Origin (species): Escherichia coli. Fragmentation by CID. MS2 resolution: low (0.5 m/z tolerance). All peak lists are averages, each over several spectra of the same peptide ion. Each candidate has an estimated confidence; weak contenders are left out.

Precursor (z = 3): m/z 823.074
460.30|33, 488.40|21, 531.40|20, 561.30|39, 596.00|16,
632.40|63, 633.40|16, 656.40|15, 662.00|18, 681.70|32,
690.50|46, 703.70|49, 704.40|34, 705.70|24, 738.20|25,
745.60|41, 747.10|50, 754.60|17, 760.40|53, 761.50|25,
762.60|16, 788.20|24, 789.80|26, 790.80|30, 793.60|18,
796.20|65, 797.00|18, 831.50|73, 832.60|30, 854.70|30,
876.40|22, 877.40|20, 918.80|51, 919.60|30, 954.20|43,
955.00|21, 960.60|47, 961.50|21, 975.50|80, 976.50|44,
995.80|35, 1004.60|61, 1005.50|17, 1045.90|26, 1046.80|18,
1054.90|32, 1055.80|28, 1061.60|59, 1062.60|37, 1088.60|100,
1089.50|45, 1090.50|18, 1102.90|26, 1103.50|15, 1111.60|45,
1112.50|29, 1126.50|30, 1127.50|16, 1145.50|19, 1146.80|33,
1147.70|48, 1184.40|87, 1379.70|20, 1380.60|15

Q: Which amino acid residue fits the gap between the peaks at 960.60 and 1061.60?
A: The peaks are 101.00 apart, matching threonine (T) with residue mass 101.05.

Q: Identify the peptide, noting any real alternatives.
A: SGARPEFMVIGNM[+15.9949]TEAQATTLAR 0.99

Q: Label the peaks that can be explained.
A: 460.30 (y4), 488.40 (b9^2+), 531.40 (y10^2+), 561.30 (y5), 596.00 (y11-H2O^2+), 632.40 (y6), 633.40 (y6 iso1), 662.00 (y12^2+), 690.50 (y13^2+), 747.10 (y14^2+), 754.60 (b14^2+), 760.40 (y7), 761.50 (y7 iso1), 831.50 (y8), 832.60 (y8 iso1), 854.70 (b16^2+), 876.40 (b8), 918.80 (b17^2+), 954.20 (b18^2+), 960.60 (y9), 961.50 (y9 iso1), 975.50 (b9), 976.50 (b9 iso1), 1004.60 (b19^2+), 1054.90 (b20^2+), 1061.60 (y10), 1062.60 (y10 iso1), 1088.60 (b10), 1089.50 (b10 iso1), 1111.60 (b21^2+), 1126.50 (y20^2+), 1145.50 (b11), 1379.70 (y13), 1380.60 (y13 iso1)